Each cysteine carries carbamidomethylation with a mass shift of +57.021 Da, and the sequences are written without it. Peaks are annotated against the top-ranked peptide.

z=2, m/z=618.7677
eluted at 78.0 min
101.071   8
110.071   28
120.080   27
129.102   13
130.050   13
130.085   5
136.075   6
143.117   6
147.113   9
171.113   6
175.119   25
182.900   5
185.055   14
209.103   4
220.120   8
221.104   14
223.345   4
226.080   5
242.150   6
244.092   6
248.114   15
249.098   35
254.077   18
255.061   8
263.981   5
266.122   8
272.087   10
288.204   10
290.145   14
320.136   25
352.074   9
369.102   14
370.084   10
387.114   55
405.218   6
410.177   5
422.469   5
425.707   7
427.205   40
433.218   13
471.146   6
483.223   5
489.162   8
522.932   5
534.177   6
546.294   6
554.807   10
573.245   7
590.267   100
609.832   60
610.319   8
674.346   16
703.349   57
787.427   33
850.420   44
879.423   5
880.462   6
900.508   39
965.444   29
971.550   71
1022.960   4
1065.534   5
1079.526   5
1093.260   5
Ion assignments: 110.071 [immonium H] | 120.080 [immonium F] | 130.050 [a1] | 136.075 [immonium Y] | 175.119 [y1] | 244.092 [a2] | 254.077 [b2-18] | 255.061 [b2-17] | 272.087 [b2] | 290.145 [y2] | 369.102 [b3-18] | 370.084 [b3-17] | 387.114 [b3] | 410.177 [y3-17] | 427.205 [y3] | 483.223 [y7^2+] | 534.177 [b4] | 573.245 [y4-17] | 590.267 [y4] | 703.349 [y5] | 850.420 [y6] | 965.444 [y7]
Potential peptides:
1) (ac)-DNDFIYHDR (0.99)
Precursor error: +0.1 ppm; Bonds covered: 7 of 8; Protein match: Programmed cell death 6-interacting protein (PDCD6IP, Q8WUM4); Location: 314-322
Likely also present: QHALLQEELR, 2+, precursor 618.84. Ions: 266.122 [b2] | 288.204 [y2] | 674.346 [y5] | 787.427 [y6] | 900.508 [y7] | 971.550 [y8]

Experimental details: The sample derives from Homo sapiens. Enzyme used for proteolysis: trypsin. These are HCD spectra.